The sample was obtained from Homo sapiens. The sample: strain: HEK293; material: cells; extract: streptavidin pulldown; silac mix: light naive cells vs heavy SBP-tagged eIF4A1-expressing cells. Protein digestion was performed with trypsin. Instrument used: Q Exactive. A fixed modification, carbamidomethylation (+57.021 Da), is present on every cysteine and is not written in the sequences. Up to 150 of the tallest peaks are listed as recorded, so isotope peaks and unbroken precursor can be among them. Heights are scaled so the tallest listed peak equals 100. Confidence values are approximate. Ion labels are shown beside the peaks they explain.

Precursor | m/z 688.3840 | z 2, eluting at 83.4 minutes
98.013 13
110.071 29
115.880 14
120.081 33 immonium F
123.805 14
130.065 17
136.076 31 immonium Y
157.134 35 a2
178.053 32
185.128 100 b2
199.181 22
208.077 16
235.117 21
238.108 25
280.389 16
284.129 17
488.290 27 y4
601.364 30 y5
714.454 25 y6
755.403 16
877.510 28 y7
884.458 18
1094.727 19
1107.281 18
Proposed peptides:
  IAAQDYIIGVFR[Label:13C(6)15N(4)] (85%)
  another sequence or form (15%)
Modified residues: a heavy SILAC label on R12 | Elemental formula: C58[13C]6H100N12[15N]4O17 | Theoretical neutral mass: 1374.7535 Da | Error: -0.0 ppm | Matched intensity: 50% | Cleavages seen: 5 of 11 | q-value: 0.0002 | From protein: Twinkle mtDNA helicase (TWNK, Q96RR1) | Neutral mass: 1374.753 Da | Order not fixed by the main ion series: I1-A2, A3-D5, G9-R12